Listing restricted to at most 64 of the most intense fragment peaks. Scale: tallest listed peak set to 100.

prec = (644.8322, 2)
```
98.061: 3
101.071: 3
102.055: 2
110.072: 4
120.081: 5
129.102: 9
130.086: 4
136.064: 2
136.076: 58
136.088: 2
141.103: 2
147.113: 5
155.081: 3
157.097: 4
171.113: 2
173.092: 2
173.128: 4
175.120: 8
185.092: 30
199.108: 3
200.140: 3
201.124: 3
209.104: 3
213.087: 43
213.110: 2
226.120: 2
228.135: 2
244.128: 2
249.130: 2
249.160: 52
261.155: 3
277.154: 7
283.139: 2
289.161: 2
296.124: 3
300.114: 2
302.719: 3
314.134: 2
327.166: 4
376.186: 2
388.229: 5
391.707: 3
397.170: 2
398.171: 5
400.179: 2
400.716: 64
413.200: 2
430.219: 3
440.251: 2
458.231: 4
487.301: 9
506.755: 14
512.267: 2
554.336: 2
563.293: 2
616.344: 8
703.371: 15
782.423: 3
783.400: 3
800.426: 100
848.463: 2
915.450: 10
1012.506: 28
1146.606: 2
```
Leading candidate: YLPDPSEVVNR
Estimated probability: 99%
Mods: none
Theoretical neutral mass: 1287.6459 Da
Precursor error: +3.0 ppm
Share of listed intensity explained: 82%
Measured neutral mass: 1287.650 Da
Order not fixed by the main ion series: none
Annotation: 175.120 (y1+), 289.161 (y2+), 388.229 (y3+), 487.301 (y4+), 616.344 (y5+), 703.371 (y6+), 800.426 (y7+), 400.716 (y7++), 915.450 (y8+), 458.231 (y8++), 1012.506 (y9+), 506.755 (y9++), 563.293 (y10++), 277.154 (b2+), 782.423 (y7-H2O+), 783.400 (y7-NH3+), 391.707 (y7-H2O++), 249.160 (a2+), 157.097 (int(PS-CO)), 185.092 (int(PS)), 213.087 (int(PD)), 296.124 (int(PSE-H2O)), 314.134 (int(PSE)), 397.170 (int(PDPS)), 413.200 (int(PSEV)), 102.055 (immonium E), 136.076 (immonium Y)

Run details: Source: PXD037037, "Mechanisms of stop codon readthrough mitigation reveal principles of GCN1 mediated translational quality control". Organisms in this study: Caenorhabditis elegans and Homo sapiens. Peptides were generated by digestion with trypsin. Fragmentation by HCD; spectra measured on Q Exactive HF.